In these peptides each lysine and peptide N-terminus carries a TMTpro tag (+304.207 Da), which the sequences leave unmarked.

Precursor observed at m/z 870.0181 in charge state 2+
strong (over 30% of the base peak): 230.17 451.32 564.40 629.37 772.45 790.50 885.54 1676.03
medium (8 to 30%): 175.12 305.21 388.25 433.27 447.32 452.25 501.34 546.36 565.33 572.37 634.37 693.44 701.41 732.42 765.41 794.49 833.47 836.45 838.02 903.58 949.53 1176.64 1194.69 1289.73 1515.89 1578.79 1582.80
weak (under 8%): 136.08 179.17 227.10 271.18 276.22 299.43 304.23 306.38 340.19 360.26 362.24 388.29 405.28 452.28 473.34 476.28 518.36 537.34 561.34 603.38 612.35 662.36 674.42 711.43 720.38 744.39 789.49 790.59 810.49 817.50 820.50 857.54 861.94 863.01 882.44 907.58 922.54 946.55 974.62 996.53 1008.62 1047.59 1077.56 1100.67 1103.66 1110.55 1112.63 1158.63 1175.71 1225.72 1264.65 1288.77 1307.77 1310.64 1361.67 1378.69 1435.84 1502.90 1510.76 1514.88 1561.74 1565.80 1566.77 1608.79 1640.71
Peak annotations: 790.50 is y4; 451.32 is y1; 772.45 is b5-CH4SO; 885.54 is b6-CH4SO; 564.40 is y2; 701.41 is b4-CH4SO; 305.21 is tag ion; 836.45 is b5; 452.25 is b1; 949.53 is b6; 765.41 is b4; 572.37 is b3-CH4SO; 903.58 is y5; 565.33 is b2; 693.44 is y3; 501.34 is b2-CH4SO; 838.02 is p-CH4SO++; 537.34 is a2; 974.62 is y6; 1103.66 is y7; 340.19 is int(IPE)
What it could be:
1. M[+15.9949]IAEAIPELK (99%)
Molecular formula: C66[13C]14H137N13[15N]4O22S
Monoisotopic mass: 1738.0196 Da
Precursor error: +1.2 ppm
Intensity explained: 45%
Cleavages seen: 9 of 9
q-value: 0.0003
Protein match: Malate dehydrogenase, mitochondrial (Mdh2, P08249)
Location: 315-324
Taxon: Mus musculus

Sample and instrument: The sample analysed here came from Mus musculus. The sample: strain: C57BL/6J; genotype: wild type; mixed in run: ages 6, 15, 24 and 30 months. Proteolytic enzyme: trypsin. The instrument was Orbitrap Fusion Lumos.